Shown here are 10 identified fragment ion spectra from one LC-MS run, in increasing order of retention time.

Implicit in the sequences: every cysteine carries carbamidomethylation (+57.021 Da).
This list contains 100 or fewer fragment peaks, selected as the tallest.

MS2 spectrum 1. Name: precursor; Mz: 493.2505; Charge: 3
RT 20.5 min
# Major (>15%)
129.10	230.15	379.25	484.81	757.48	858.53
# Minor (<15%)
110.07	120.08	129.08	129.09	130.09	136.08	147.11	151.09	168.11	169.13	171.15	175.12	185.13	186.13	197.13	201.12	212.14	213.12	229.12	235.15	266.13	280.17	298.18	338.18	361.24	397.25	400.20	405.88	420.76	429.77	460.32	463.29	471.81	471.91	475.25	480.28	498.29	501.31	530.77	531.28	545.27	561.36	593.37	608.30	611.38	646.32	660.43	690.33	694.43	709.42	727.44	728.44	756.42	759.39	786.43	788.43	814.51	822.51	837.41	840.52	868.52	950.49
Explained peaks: 136.08 [imm Y]; 110.07 [imm H]; 120.08 [imm F]; 608.30 [y9^2+]; 405.88 [y9^3+]; 235.15 [a2]; 690.33 [y5]; 475.25 [y3]; 950.49 [y7]; 338.18 [y2]; 400.20 [b3]; 175.12 [y1]; 837.41 [y6]; 530.77 [y8-H2O^2+]
Leading candidate: YVHQLFSQHYR - 0.90
Elemental formula: C69H96N20O17 | Intensity explained: 9% | Residues the ladder does not order: Y1-V2, S7-Q8
Further peaks fit a co-eluting peptide: KTPVTVTLK [z=2] - 147.11 [y1]; 230.15 [b2]; 361.24 [y3]; 460.32 [y4]; 561.36 [y5]; 660.43 [y6]; 727.44 [b7]; 757.48 [y7]; 840.52 [b8]; 858.53 [y8]

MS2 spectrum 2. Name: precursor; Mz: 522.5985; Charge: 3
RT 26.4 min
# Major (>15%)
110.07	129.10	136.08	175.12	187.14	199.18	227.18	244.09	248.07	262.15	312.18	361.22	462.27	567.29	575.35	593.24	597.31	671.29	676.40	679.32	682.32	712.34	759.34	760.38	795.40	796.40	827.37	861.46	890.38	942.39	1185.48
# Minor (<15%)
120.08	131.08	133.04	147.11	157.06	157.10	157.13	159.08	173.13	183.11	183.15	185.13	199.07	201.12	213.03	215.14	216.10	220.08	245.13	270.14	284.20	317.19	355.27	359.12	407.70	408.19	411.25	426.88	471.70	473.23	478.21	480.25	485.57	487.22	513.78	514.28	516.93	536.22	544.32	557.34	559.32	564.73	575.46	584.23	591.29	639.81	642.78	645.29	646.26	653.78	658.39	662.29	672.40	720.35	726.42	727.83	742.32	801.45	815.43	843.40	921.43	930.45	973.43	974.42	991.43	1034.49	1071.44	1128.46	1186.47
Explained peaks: 462.27 [y4]; 575.35 [y5]; 676.40 [y6]; 175.12 [y1]; 759.34 [b7]; 361.22 [y3]; 262.15 [y2]; 890.38 [b8]; 245.13 [y2-NH3]; 974.42 [b9-NH3]; 991.43 [b9]; 973.43 [b9-H2O]; 645.29 [b6]; 742.32 [b7-NH3]; 658.39 [y6-H2O]; 487.22 [b9-H2O^2+]; 557.34 [y5-H2O]; 133.04 [imm C(cam)]
Leading candidate: IKGCADNMTLTVSR - 0.99
Elemental formula: C63H112N20O22S2 | Intensity explained: 28% | Residues the ladder does not order: I1-D6
Further peaks fit a co-eluting peptide: ILGVGGEDDDGEVHR [z=3] - 227.18 [b2]; 312.18 [y2]; 411.25 [y3]; 597.31 [y5]; 712.34 [y6]; 827.37 [y7]; 942.39 [y8]; 1071.44 [y9]; 1185.48 [y11]

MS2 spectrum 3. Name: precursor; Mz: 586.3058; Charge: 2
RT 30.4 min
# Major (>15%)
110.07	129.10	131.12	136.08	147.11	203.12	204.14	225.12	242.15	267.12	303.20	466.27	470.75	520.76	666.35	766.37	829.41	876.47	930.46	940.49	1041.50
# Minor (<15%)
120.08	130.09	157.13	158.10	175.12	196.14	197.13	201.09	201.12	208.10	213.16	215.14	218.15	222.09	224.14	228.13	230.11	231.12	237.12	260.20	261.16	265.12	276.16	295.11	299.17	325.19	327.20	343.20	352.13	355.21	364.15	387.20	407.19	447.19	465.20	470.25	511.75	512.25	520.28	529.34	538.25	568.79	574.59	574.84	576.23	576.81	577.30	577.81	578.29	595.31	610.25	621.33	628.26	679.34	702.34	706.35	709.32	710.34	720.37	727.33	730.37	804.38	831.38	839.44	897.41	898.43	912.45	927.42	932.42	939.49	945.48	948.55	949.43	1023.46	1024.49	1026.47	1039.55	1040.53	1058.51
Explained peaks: 930.46 [y8]; 242.15 [b2]; 129.10 [y1-H2O]; 147.11 [y1]; 136.08 [imm Y]; 829.41 [y7]; 666.35 [y6]; 204.14 [y2]; 520.76 [y9-H2O^2+]; 225.12 [b2-NH3]; 466.27 [y4]; 1041.50 [y9-NH3]; 303.20 [y3]; 130.09 [y1-NH3]; 577.30 [b5]; 595.31 [y5]; 364.15 [internal-YAE]; 1058.51 [y9]; 343.20 [b3]; 465.20 [internal-TYAE]; 912.45 [y8-H2O]; 325.19 [b3-H2O]; 706.35 [b6]; 224.14 [b2-H2O]; 578.29 [y5-NH3]
Leading candidate: IQTYAEYVGK - 0.99
Elemental formula: C54H82N12O17 | Intensity explained: 44% | Residues the ladder does not order: none

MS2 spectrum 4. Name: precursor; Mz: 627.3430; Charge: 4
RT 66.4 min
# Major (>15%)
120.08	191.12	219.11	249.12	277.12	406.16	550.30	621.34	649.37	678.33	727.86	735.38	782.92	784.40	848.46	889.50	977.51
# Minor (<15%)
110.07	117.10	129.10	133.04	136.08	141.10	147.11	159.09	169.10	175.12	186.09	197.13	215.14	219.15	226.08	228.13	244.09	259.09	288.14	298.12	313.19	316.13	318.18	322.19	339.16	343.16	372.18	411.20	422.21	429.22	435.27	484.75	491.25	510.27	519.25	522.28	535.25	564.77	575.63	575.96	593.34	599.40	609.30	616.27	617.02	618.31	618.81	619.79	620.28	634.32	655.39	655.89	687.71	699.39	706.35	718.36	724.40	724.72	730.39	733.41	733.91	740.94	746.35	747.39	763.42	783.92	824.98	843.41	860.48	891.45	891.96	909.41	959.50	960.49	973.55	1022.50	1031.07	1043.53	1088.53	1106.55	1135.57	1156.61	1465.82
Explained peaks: 120.08 [imm F]; 191.12 [a2]; 219.11 [b2]; 649.37 [y19^3+]; 889.50 [y17^2+]; 593.34 [y17^3+]; 973.55 [y19^2+]; 129.10 [y1-H2O]; 706.35 [y7]; 687.71 [y20^3+]; 733.91 [y14^2+ M+1]; 733.41 [y14^2+]; 763.42 [y22^3+]; 110.07 [imm H]; 843.41 [y8]; 313.19 [internal-PSK]; 343.16 [internal-VQD]; 730.39 [y21^3+]; 422.21 [y8^2+]; 1031.07 [y20^2+]; 724.40 [y14-H2O^2+]; 1465.82 [y14]; 1043.53 [y10]; 318.18 [b3]; 147.11 [y1]; 617.02 [y18^3+]; 159.09 [imm W]; 429.22 [b4-NH3]; 1156.61 [y11]
Leading candidate: AFVQDPAPSKPLVLSLHGWTGTGK - 0.99
Elemental formula: C116H180N30O32 | Intensity explained: 29% | Residues the ladder does not order: A1-F2, P8-K10, P11-V13, S15-L16, G18-G23
Further peaks fit a co-eluting peptide: FEELNADLFR [z=2] - 175.12 [y1]; 277.12 [b2]; 322.19 [y2]; 406.16 [b3]; 435.27 [y3]; 519.25 [b4]; 550.30 [y4]; 621.34 [y5]; 735.38 [y6]; 848.46 [y7]; 977.51 [y8]; 1106.55 [y9]

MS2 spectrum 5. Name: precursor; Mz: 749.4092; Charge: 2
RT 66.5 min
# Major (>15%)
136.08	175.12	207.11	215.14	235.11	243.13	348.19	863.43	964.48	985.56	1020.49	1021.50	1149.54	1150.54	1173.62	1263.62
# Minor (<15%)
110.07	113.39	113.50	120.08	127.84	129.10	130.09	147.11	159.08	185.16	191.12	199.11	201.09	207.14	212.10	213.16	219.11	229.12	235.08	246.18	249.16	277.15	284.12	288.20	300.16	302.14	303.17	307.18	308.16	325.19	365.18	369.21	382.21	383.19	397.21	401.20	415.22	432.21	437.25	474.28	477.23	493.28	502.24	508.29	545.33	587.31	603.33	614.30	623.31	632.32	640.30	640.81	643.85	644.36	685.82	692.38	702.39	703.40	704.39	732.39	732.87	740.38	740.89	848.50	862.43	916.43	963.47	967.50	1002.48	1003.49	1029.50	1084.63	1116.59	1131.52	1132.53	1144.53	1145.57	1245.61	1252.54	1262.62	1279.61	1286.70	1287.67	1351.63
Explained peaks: 985.56 [y8]; 136.08 [imm Y]; 1173.62 [y10]; 175.12 [y1]; 740.89 [parent-NH3^2+]; 110.07 [imm H]; 692.38 [y12^2+]; 848.50 [y7]; 1116.59 [y9]; 325.19 [b3]; 587.31 [y10^2+]; 493.28 [y8^2+]; 1286.70 [y11]; 212.10 [b2]; 382.21 [b4]; 308.16 [b3-NH3]; 307.18 [b3-H2O]; 365.18 [b4-NH3]; 643.85 [y11^2+]; 437.25 [y3]; 508.29 [y4]
Leading candidate: NPLGMHNLLAYVR - 0.90
Elemental formula: C67H108N20O17S | Intensity explained: 20% | Residues the ladder does not order: N7-L9, Y11-V12
Further peaks fit a co-eluting peptide: AYLEGTCVEWLR [z=2] - 235.11 [b2]; 288.20 [y2]; 348.19 [b3]; 474.28 [y3]; 477.23 [b4]; 603.33 [y4]; 702.39 [y5]; 862.43 [y6]; 963.47 [y7]; 1020.49 [y8]; 1149.54 [y9]; 1262.62 [y10]

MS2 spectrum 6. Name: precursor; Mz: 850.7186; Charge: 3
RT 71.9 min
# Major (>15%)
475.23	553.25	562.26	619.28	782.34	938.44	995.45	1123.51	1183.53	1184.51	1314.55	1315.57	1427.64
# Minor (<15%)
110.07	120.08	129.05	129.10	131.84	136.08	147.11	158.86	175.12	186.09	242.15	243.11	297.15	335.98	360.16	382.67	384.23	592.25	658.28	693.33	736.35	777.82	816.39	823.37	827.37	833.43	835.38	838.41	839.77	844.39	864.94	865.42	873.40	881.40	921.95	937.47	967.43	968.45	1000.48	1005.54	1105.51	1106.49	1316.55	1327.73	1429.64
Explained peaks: 782.34 [y8]; 995.45 [y11]; 619.28 [y7]; 1314.55 [b11]; 1123.51 [y12]; 1183.53 [b10]; 1427.64 [b12]; 938.44 [y10]; 562.26 [y6]; 553.25 [y12-H2O^2+]; 475.23 [y5]; 835.38 [b15^2+]; 136.08 [imm Y]; 881.40 [y9]; 1106.49 [y12-NH3]; 175.12 [y1]; 838.41 [b7]; 186.09 [internal-QG]; 110.07 [imm H]; 1105.51 [y12-H2O]; 242.15 [internal-IQ]; 360.16 [b3]; 382.67 [y8-H2O^2+]; 967.43 [b8]; 592.25 [b10^2+]; 243.11 [internal-QGG]
Leading candidate: LDMMPHLETDMIQGGVYGSGGGER - 0.99
Elemental formula: C106H168N30O37S3 | Intensity explained: 68% | Residues the ladder does not order: L1-M3, M4-L7, T9-D10, G20-E23

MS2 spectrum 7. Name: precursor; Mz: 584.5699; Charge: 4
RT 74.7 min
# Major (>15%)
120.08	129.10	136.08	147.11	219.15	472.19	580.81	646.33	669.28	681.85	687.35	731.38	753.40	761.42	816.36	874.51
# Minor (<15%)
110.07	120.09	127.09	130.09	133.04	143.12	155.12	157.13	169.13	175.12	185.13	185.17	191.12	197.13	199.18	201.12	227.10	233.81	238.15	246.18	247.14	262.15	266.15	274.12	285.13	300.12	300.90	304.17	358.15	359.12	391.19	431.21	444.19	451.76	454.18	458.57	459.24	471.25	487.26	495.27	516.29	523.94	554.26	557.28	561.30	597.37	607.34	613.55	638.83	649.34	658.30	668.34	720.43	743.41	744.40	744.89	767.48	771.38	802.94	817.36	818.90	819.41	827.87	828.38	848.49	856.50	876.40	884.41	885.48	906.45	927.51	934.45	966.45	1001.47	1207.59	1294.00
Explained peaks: 681.85 [y11^2+]; 120.08 [imm F]; 731.38 [y12^2+]; 646.33 [y10^2+]; 136.08 [imm Y]; 761.42 [b7]; 580.81 [y9^2+]; 874.51 [b8]; 516.29 [y8^2+]; 744.40 [b7-NH3]; 451.76 [y7^2+]; 743.41 [b7-H2O]; 856.50 [b8-H2O]; 266.15 [y4-NH3^2+]; 227.10 [b2-NH3]; 175.12 [y1]; 201.12 [internal-SI]
Leading candidate: KDLLFGSIVAMEEPTRPIYR - 0.90
Elemental formula: C106H171N27O30S | Intensity explained: 40% | Residues the ladder does not order: K1-S7, P14-Y19

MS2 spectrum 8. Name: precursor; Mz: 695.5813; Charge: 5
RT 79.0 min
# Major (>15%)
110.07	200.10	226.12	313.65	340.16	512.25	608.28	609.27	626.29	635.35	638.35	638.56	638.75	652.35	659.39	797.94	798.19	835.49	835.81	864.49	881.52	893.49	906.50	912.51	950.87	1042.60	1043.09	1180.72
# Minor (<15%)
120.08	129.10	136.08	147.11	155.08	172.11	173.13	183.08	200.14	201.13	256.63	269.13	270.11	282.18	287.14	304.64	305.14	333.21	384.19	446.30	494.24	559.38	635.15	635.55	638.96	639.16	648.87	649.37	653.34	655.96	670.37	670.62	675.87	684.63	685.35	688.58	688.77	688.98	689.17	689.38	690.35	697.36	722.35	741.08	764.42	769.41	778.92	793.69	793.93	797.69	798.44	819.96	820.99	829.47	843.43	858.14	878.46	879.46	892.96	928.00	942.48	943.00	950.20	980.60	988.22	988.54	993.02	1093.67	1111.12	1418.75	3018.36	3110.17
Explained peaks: 912.51 [y26^3+]; 626.29 [b6]; 1042.60 [y19^2+]; 893.49 [y25^3+]; 110.07 [imm H]; 864.49 [y24^3+]; 200.10 [b2]; 638.75 [y30^5+ M+2]; 226.12 [internal-PQ]; 835.49 [y23^3+]; 881.52 [y8]; 608.28 [b6-H2O]; 659.39 [y12^2+]; 609.27 [b6-NH3]; 638.35 [y30^5+]; 340.16 [internal-PQN]; 638.56 [y30^5+ M+1]; 512.25 [b5]; 1180.72 [y11]; 287.14 [b3]; 980.60 [y9]; 722.35 [b7-NH3]; 333.21 [y3]; 201.13 [internal-SL]; 494.24 [b5-H2O]; 147.11 [y1]; 950.20 [y27^3+]; 173.13 [internal-SL-CO]; 172.11 [a2]; 446.30 [y4]; 820.99 [y15^2+]; 741.08 [y20^3+]; 559.38 [y5]; 1111.12 [y20^2+]; 1093.67 [y10]; 183.08 [b2-NH3]; 269.13 [b3-H2O]; 384.19 [b4]; 129.10 [y1-H2O]; 988.22 [y28^3+]; 270.11 [b3-NH3]
Leading candidate: QASPQNLGSSGLLHPQMSPLLHSLVGQHILSVK - 0.99
Elemental formula: C153H253N45O45S | Intensity explained: 55% | Residues the ladder does not order: Q1-A2, G11-L13, P15-S18, P19-L21, G26-H28, S31-V32

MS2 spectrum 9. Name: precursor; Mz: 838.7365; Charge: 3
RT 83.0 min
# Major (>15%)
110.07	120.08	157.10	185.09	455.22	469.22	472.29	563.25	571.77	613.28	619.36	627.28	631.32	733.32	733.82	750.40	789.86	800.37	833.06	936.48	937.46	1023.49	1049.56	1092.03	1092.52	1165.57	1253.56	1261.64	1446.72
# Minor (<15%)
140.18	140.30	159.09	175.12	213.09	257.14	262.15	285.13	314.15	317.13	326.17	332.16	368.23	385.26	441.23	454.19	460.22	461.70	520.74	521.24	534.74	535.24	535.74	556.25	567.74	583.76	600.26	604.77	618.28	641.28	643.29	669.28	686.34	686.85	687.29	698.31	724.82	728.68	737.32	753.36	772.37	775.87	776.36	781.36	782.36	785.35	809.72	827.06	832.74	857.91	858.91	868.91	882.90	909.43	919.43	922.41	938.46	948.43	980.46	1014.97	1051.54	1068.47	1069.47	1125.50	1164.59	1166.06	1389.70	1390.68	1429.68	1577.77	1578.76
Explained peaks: 1261.64 [y10]; 627.28 [b11^2+]; 750.40 [y6]; 936.48 [y7]; 469.22 [b4]; 619.36 [y5]; 110.07 [imm H]; 733.82 [b13^2+ M+1]; 733.32 [b13^2+]; 1446.72 [y12]; 1049.56 [y8]; 563.25 [b10^2+]; 1253.56 [b11]; 120.08 [imm F]; 800.37 [b7]; 789.86 [b14^2+]; 472.29 [y4]; 157.10 [a2]; 185.09 [b2]; 631.32 [y10^2+]; 833.06 [parent-NH3^3+]; 1023.49 [y17^2+]; 213.09 [internal-PD]; 535.24 [b9^2+ M+1]; 1164.59 [y9]; 385.26 [y3]; 1577.77 [y13]; 534.74 [b9^2+]; 326.17 [internal-PDL]; 175.12 [y1]; 441.23 [a4]; 882.90 [b15^2+]; 857.91 [y14^2+]; 1125.50 [b10]; 314.15 [b3-H2O]; 782.36 [b7-H2O]; 1069.47 [b9 M+1]; 159.09 [imm W]; 618.28 [b11-H2O^2+]; 687.29 [b6]; 781.36 [b14-NH3^2+]; 948.43 [b16^2+]; 1389.70 [y11]; 1068.47 [b9]; 669.28 [b6-H2O]; 686.85 [y11-NH3^2+]; 332.16 [b3]; 317.13 [internal-MGQ]; 686.34 [y11-H2O^2+]; 724.82 [b13-NH3^2+]; 368.23 [y3-NH3]; 460.22 [b8-H2O^2+]; 556.25 [b5]; 285.13 [internal-FH]; 257.14 [internal-FH-CO]; 454.19 [internal-HMGQ]; 643.29 [internal-PDLWM]; 919.43 [b8-H2O]; 600.26 [internal-PFHSM]; 1014.97 [y17-NH3^2+]
Leading candidate: SPFHSMLHMGQPDLWMFSPIR - 0.99
Elemental formula: C115H168N30O28S3 | Intensity explained: 75% | Residues the ladder does not order: S1-P2, P19-I20

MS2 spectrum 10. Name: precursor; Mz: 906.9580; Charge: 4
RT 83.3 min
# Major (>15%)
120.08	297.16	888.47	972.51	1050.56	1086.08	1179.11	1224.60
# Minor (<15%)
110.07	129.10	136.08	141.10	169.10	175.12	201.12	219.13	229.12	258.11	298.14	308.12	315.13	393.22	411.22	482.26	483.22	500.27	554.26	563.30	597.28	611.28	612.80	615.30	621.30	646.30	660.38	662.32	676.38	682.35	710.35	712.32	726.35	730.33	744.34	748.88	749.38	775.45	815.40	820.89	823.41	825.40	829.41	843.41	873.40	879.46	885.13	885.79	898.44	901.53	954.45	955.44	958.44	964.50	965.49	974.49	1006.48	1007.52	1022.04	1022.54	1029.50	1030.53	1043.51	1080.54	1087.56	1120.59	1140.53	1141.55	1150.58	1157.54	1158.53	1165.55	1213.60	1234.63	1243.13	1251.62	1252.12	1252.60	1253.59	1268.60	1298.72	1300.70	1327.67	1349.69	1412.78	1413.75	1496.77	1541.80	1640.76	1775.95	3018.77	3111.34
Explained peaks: 972.51 [y17^2+]; 888.47 [y15^2+]; 1179.11 [y22^2+]; 1050.56 [y19^2+]; 297.16 [internal-PAQ]; 1086.08 [y20^2+]; 1298.72 [y11]; 201.12 [a2]; 483.22 [internal-PAQGE]; 843.41 [b8]; 1022.54 [y18^2+ M+1]; 1496.77 [y28-H2O^2+]; 885.13 [y25^3+]; 175.12 [y1]; 730.33 [b7]; 712.32 [b7-H2O]; 411.22 [b4-H2O]; 229.12 [b2]; 1412.78 [y12]; 660.38 [y5]; 169.10 [internal-PA]; 1140.53 [b11]; 298.14 [b3-H2O]; 1243.13 [y23^2+]; 954.45 [b9-H2O]; 1234.63 [y23-NH3^2+]; 879.46 [y15-H2O^2+]; 1022.04 [y18^2+]; 825.40 [b8-H2O]; 1268.60 [b12]; 500.27 [b5]; 482.26 [b5-H2O]; 646.30 [internal-PAPHEN]; 1150.58 [y21^2+]; 901.53 [y7]; 615.30 [b6]; 554.26 [internal-PAQGEA]; 1541.80 [y13]; 258.11 [internal-GEA]; 110.07 [imm H]; 141.10 [internal-PA-CO]; 1775.95 [y15]; 597.28 [b6-H2O]; 315.13 [internal-QGE]
Leading candidate: EVSLADDIEPAQGEAGVPAPHENPTAQQIMQLLR - 0.99
Elemental formula: C155H250N44O54S | Intensity explained: 57% | Residues the ladder does not order: E1-V2, S3-A5, P10-A11, P18-A19, P20-H21, P24-Q27, Q28-I29, M30-L33

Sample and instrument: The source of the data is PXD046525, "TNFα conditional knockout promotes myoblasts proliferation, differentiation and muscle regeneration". Species: Mus musculus. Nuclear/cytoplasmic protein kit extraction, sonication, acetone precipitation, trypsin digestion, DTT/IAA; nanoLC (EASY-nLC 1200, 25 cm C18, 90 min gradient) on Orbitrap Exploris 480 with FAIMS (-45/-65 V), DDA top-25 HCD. enzyme=trypsin. Instrument and fragmentation method: Orbitrap Exploris 480, HCD.